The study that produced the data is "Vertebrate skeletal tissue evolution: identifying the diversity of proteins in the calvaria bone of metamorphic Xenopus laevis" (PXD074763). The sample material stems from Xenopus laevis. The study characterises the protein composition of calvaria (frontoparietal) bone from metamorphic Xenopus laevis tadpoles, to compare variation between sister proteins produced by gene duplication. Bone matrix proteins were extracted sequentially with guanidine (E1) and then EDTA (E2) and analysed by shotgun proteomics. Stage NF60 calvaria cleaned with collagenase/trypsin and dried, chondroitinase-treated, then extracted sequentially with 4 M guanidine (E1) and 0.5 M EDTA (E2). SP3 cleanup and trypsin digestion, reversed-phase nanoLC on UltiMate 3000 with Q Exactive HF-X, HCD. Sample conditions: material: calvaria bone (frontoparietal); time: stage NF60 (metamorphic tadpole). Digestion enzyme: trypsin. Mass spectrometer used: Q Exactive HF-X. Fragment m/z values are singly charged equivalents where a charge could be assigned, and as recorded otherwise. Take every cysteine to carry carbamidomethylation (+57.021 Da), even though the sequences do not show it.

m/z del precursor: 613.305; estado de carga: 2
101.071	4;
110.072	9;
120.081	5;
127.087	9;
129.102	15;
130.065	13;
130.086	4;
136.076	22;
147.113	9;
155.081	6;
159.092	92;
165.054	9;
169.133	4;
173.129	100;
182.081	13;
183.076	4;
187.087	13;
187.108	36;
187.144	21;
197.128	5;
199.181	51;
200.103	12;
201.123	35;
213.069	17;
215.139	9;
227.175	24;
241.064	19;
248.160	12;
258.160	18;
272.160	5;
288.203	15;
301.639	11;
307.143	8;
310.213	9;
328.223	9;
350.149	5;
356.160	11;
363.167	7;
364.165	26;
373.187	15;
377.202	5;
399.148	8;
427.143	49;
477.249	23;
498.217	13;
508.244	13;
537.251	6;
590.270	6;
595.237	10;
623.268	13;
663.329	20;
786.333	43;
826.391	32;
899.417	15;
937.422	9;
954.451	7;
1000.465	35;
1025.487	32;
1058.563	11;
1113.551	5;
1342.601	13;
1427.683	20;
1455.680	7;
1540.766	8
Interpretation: SIAQYWLGCK - 99%
Elemental formula: C56H84N14O15S
Cleavages seen: 8 of 9
Ion assignments:
101.071	4 (imm(Q));
110.072	9 (none);
120.081	5 (none);
127.087	9 (none);
129.102	15 (y1-H2O);
130.065	13 (none);
130.086	4 (y1-NH3);
136.076	22 (imm(Y));
147.113	9 (y1);
155.081	6 (none);
159.092	92 (imm(W));
165.054	9 (none);
169.133	4 (none);
173.129	100 (a2);
182.081	13 (none);
183.076	4 (none);
187.087	13 (none);
187.108	36 (none);
187.144	21 (none);
197.128	5 (none);
199.181	51 (none);
200.103	12 (none);
201.123	35 (b2);
213.069	17 (none);
215.139	9 (none);
227.175	24 (none);
241.064	19 (none);
248.160	12 (none);
258.160	18 (none);
272.160	5 (b3);
288.203	15 (none);
301.639	11 (none);
307.143	8 (y2);
310.213	9 (none);
328.223	9 (none);
350.149	5 (none);
356.160	11 (none);
363.167	7 (internal AQY);
364.165	26 (y3);
373.187	15 (none);
377.202	5 (none);
399.148	8 (none);
427.143	49 (none);
477.249	23 (y4);
498.217	13 (none);
508.244	13 (none);
537.251	6 (none);
590.270	6 (none);
595.237	10 (none);
623.268	13 (none);
663.329	20 (y5);
786.333	43 (none);
826.391	32 (y6);
899.417	15 (none);
937.422	9 (y7-NH3);
954.451	7 (y7);
1000.465	35 (none);
1025.487	32 (y8);
1058.563	11 (none);
1113.551	5 (none);
1342.601	13 (none);
1427.683	20 (none);
1455.680	7 (none);
1540.766	8 (none)